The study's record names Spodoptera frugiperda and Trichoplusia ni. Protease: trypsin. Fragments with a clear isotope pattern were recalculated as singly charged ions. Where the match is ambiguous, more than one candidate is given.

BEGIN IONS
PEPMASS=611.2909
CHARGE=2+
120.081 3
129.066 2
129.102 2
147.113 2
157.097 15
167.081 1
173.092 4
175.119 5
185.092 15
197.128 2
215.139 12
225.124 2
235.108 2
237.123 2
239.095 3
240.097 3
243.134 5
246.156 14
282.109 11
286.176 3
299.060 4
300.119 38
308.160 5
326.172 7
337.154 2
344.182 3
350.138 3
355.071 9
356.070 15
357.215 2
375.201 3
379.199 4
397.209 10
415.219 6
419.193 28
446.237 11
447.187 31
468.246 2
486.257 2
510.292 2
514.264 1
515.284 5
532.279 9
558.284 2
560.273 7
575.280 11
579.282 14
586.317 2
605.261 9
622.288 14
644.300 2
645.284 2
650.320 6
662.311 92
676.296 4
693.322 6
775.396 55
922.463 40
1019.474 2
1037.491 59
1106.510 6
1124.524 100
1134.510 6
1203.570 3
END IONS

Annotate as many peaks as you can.
120.081 immonium F, 157.097 a2, 167.081 b2-18, 175.119 y1, 185.092 b2, 246.156 y2, 282.109 b3-18, 300.119 b3, 350.138 internal-SDF, 375.201 y3, 379.199 y7-18^2+, 419.193 a4, 446.237 y4, 447.187 b4, 532.279 a5, 560.273 b5, 575.280 y5, 644.300 y6-18, 645.284 y6-17, 662.311 y6, 775.396 y7, 922.463 y8, 1019.474 y9-18, 1037.491 y9, 1106.510 y10-18, 1124.524 y10

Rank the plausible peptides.
PSDFISEAEAR (0.99)